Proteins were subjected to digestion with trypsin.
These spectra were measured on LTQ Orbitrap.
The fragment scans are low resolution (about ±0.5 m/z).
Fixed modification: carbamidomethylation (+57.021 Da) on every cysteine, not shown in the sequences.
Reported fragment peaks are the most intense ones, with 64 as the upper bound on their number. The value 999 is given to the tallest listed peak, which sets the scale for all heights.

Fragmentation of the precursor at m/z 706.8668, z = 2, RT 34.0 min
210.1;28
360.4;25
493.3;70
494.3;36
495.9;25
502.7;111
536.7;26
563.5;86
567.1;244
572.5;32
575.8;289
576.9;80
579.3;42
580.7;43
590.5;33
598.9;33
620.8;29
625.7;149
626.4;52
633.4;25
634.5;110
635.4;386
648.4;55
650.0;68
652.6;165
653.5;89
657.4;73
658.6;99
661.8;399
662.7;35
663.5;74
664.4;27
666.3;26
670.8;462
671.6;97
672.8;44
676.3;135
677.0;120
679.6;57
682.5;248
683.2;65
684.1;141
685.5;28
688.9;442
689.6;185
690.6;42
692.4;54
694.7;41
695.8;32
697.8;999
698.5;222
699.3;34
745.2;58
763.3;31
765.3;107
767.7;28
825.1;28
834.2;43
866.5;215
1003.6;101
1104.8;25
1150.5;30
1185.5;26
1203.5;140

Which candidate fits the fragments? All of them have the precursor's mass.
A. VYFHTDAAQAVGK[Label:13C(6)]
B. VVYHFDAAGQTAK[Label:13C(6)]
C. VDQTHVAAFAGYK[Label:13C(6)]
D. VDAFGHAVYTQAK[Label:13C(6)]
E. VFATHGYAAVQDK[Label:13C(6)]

A
The counts of b and y ions that match are 15 for A, 3 for B, 2 for C, 2 for D and 1 for E.

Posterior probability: 99%
Peak labels:
ion	m/z
y(2)+	210.1
y(10)++	502.7
y(11)++	575.8
y(6)+	579.3
y(7)-NH3+	633.4
b(5)+	648.4
y(12)++	657.4
prec-H2O++	697.8
b(6)-H2O+	745.2
b(6)+	763.3
y(8)+	765.3
b(7)+	834.2
y(9)+	866.5
y(10)+	1003.6
y(11)+	1150.5
b(11)-H2O+	1185.5
b(11)+	1203.5